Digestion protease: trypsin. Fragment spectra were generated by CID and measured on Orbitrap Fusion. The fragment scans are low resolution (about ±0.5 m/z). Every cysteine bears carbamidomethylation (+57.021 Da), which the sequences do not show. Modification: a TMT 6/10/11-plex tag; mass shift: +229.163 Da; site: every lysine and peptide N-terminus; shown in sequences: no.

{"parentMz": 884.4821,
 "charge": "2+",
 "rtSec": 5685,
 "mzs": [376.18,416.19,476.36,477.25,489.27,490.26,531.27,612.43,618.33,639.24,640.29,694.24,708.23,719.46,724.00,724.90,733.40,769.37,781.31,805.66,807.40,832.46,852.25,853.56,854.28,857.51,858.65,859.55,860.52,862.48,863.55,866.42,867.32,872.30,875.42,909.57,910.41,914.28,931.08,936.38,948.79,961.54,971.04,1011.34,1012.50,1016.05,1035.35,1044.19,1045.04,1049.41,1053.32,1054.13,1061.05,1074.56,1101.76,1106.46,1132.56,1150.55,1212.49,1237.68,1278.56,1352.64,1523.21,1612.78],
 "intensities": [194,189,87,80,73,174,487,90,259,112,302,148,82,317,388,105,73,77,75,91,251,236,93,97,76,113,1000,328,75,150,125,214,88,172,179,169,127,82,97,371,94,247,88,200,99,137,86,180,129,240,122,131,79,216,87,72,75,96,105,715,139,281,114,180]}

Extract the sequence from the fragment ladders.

With m/z 884.4821 and charge 2+, the precursor has a neutral mass of 1766.950 Da.

y ladder as read from the C-terminus, with water plus a proton (19.018) as the base:
y1 376.18: +357.16 = K(+229.16)
y? 490.26: +114.08 = a mass that would fit N, or G + G
y? 618.33: +128.07 = a gap (could be Q, or A + G, in either order)
y? 719.46: +101.13 = T
y? 832.46: +113.00 = L/I
y? 961.54: +129.08 = E
y? 1074.56: +113.02 = L/I
y? 1237.68: +163.12 = Y
y? 1352.64: +114.96 = D
How far from the last y ion to MH+? 415.32 = a gap (could be W, or A + D, or E + G, or S + V, after taking off the terminal +229.16, in either order)

The b ions, taken from the N-terminus, build up from a proton (1.007):
b? 416.19: +415.18 = a gap (could be W, or A + D, or E + G, or S + V, after taking off the terminal +229.16, in either order)
b? 531.27: +115.08 = D
b? 694.24: +162.97 = Y
b? 807.40: +113.16 = L/I
b? 936.38: +128.98 = E
b? 1049.41: +113.03 = L/I
b? 1150.55: +101.14 = T
b? 1278.56: +128.01 = a gap (could be Q, or A + G, in either order)
From the last b ion up to MH+ less water: 471.39 = a gap (could be K(+229.16) + N, in either order)

That gives <415.18>DYLELT<128.01><114.08>K; these steps do not settle the rest. L is written for L/I.

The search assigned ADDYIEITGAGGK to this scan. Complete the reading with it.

[+229.1629]-AD weighs 415.227, for the gap of 415.18.
GA weighs 128.059, for the gap of 128.01.
GG weighs 114.043, for the gap of 114.08.
Total: 1766.946 Da calculated, 1766.950 Da from the precursor.

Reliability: secure, 99%
Fragment annotation: y(1) = 376.18 | y(3) = 490.26 | y(5) = 618.33 | y(6) = 719.46 | y(7) = 832.46 | y(8) = 961.54 | y(9) = 1074.56 | y(10) = 1237.68 | y(11) = 1352.64 | b(2) = 416.19 | b(3) = 531.27 | b(4) = 694.24 | b(5) = 807.40 | b(6) = 936.38 | b(7) = 1049.41 | b(8) = 1150.55 | b(10) = 1278.56 | b(8)-H2O = 1132.56 | parent-H2O++ = 875.42